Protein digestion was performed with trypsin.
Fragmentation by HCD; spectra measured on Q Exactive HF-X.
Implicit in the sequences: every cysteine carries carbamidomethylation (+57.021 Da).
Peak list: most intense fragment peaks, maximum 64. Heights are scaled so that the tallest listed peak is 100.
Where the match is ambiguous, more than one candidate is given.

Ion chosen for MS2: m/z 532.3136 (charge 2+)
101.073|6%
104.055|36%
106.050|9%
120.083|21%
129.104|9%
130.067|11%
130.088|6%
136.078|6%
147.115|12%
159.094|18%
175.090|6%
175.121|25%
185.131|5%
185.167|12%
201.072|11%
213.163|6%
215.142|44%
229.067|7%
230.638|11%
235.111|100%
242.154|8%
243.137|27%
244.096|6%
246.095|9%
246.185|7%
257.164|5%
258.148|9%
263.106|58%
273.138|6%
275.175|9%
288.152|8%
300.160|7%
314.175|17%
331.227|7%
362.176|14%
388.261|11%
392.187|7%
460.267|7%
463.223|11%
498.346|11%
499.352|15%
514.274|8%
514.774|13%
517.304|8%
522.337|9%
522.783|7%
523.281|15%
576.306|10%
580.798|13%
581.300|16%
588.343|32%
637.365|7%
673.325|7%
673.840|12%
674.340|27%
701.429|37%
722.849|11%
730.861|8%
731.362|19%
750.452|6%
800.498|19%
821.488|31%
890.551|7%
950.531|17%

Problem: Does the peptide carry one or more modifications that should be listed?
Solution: Nope.

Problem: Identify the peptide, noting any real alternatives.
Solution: IEALDYIVK
How sure: 99%

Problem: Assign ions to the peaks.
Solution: 129.104: y1-18; 130.088: y1-17; 136.078: imm Y; 147.115: y1; 215.142: a2; 243.137: b2; 246.185: y2; 314.175: b3; 522.337: y4; 637.365: y5; 750.452: y6; 821.488: y7; 950.531: y8